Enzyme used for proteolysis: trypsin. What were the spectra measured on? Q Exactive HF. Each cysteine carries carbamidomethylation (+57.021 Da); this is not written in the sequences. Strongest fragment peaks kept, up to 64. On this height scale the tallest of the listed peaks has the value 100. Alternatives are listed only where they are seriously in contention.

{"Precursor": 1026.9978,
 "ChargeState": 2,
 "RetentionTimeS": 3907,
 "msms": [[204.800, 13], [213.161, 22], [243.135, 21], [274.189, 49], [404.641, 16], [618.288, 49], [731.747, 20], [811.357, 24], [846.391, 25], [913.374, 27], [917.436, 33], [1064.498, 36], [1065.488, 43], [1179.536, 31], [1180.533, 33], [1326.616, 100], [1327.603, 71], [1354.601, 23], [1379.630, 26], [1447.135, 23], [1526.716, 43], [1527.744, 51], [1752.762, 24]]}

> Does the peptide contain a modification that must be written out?
No reportable modification.

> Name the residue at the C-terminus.
Arginine, written R.

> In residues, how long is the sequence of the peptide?
Number of residues: 18.

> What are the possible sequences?
VLENASIFDFALDNDDVR
Confidence: near certain, 99%
Close rivals: none found

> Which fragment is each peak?
* 1326.616 = y11
* 274.189 = y2
* 618.288 = y5
* 1526.716 = y13
* 1064.498 = y9
* 1180.533 = y10 M+1
* 917.436 = y8
* 1179.536 = y10
* 846.391 = y7
* 213.161 = b2
* 243.135 = internal LE

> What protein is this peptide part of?
Aldo-keto reductase AKR2E4-like (LOC113515417, A0A6J1WLE7), residues 272 to 289.

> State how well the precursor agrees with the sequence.
The theoretical m/z is 1026.9973, which gives an error of +0.5 ppm.

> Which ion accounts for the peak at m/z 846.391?
m/z 846.391 is due to y7, that is, the last 7 residues (LDNDDVR), charge 1+.

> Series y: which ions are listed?
y2, y5, y7, y8, y9, y10, y11 and y13.